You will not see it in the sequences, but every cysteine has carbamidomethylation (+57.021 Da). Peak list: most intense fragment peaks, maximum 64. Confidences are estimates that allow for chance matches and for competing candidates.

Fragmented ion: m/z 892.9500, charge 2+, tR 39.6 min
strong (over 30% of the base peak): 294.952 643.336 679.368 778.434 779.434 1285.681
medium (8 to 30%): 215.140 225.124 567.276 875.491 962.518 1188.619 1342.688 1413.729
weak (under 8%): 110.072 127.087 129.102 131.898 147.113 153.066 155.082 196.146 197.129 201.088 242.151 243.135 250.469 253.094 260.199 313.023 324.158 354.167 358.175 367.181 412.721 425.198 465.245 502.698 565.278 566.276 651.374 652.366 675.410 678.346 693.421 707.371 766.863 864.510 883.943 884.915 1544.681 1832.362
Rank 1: Q[+0.9840]IEAGPPESAESTNILK
Posterior probability: 98%
Alternatives: none
Modified residues: deamidation on Q1 | Elemental formula: C76H125N19O30 | Calculated mass: 1783.8840 Da | Error: +0.8 ppm | Matched intensity: 48% | Bonds covered: 10 of 16 | Stretches of unproven order: Q1-I2, P7-E8, A10-E11, S12-I15
Assignments: 147.113 (y1+); 260.199 (y2+); 675.410 (y6+); 875.491 (y8+); 962.518 (y9+); 1188.619 (y11+); 1285.681 (y12+); 643.336 (y12++); 1342.688 (y13+); 1413.729 (y14+); 707.371 (y14++); 243.135 (b2+); 129.102 (y1-H2O+); 225.124 (b2-H2O+); 354.167 (b3-H2O+); 425.198 (b4-H2O+); 215.140 (a2+); 883.943 (parent-H2O++); 127.087 (GP-CO internal); 155.082 (GP internal); 201.088 (EA internal); 324.158 (PPE internal)

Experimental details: The origin of the sample is Homo sapiens. Fragmentation was carried out by HCD.